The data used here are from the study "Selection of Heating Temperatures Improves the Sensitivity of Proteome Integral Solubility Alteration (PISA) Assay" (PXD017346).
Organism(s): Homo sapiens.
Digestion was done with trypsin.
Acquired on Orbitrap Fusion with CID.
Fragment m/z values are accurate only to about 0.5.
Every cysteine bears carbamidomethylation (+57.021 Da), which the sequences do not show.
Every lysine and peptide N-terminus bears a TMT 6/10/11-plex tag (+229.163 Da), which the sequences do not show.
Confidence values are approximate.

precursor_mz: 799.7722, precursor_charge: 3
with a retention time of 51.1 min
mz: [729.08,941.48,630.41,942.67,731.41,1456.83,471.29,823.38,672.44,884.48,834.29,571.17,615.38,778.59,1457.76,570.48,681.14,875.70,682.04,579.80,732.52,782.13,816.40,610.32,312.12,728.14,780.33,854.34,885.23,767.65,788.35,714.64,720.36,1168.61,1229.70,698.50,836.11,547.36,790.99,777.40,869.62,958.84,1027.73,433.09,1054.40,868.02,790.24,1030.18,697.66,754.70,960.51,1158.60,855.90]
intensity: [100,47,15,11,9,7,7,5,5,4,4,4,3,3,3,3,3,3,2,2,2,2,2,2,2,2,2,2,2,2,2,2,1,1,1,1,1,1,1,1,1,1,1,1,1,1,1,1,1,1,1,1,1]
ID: EVIGGLCSLANIPLTPETQR
P(correct): 90%
Mods: only the fixed ones; Error: +0.5 ppm; Matched intensity: 79%; Backbone bonds with an ion: 6 of 19; From protein: Transcription factor AP-4 (TFAP4, Q01664); Observed mass: 2396.295 Da
Fragment matches: 630.41 -> y5, 731.41 -> y6, 941.48 -> y8, 471.29 -> y8^2+, 1168.61 -> y10, 579.80 -> b9^2+, 1229.70 -> b10, 615.38 -> b10^2+, 672.44 -> b11^2+, 1456.83 -> b12, 729.08 -> b12^2+, 834.29 -> b14^2+, 884.48 -> b15^2+, 610.32 -> b4-H2O, 875.70 -> b15-H2O^2+, 732.52 -> y6 isotope, 942.67 -> y8 isotope, 1457.76 -> b12 isotope